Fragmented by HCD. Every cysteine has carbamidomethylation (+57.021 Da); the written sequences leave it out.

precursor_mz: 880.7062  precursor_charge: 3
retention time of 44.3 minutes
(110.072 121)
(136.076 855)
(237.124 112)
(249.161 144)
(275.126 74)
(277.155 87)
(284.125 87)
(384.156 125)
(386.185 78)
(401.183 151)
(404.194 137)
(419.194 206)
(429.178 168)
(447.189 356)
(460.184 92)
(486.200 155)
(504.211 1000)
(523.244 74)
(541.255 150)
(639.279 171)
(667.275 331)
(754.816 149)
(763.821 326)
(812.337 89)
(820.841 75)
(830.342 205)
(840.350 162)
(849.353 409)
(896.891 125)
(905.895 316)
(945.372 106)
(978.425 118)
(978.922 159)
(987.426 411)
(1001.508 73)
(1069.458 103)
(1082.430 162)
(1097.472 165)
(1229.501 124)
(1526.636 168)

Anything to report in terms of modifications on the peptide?
Yes. Present: cyclisation to pyroglutamate on the N-terminus.

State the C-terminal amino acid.
Phenylalanine (F).

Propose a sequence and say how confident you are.
(pyro)-QATYGYYLGNPAEFHDSSDHHTF (high)

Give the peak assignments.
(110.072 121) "imm(H)"
(136.076 855) "imm(Y)"
(237.124 112) "unassigned"
(249.161 144) "int. YL-CO"
(275.126 74) "int. HH"
(277.155 87) "int. YL"
(284.125 87) "b3"
(384.156 125) "int. YGY"
(386.185 78) "y3-H2O"
(401.183 151) "unassigned"
(404.194 137) "y3"
(419.194 206) "a4"
(429.178 168) "b4-H2O"
(447.189 356) "b4"
(460.184 92) "unassigned"
(486.200 155) "b5-H2O"
(504.211 1000) "b5"
(523.244 74) "y4-H2O"
(541.255 150) "y4"
(639.279 171) "a6"
(667.275 331) "b6"
(754.816 149) "y13-H2O++"
(763.821 326) "y13++"
(812.337 89) "unassigned"
(820.841 75) "y14++"
(830.342 205) "b7"
(840.350 162) "y15-H2O++"
(849.353 409) "y15++"
(896.891 125) "b16-H2O++"
(905.895 316) "b16++"
(945.372 106) "y8"
(978.425 118) "y17-H2O++"
(978.922 159) "y17-NH3++"
(987.426 411) "y17++"
(1001.508 73) "unassigned"
(1069.458 103) "unassigned"
(1082.430 162) "y9"
(1097.472 165) "y19++"
(1229.501 124) "y10"
(1526.636 168) "y13"

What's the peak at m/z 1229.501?
m/z 1229.501 is assigned as y10, that is, the last 10 residues (FHDSSDHHTF), charge 1+.

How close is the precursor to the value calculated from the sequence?
Since the calculated m/z is 880.7069, the error works out to -0.8 ppm.

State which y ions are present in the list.
y3, y4, y8, y9, y10, y13, y14, y15, y17 and y19.

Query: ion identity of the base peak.
The peak at m/z 504.211 is b5: the first 5 residues (QATYG), charge 1+.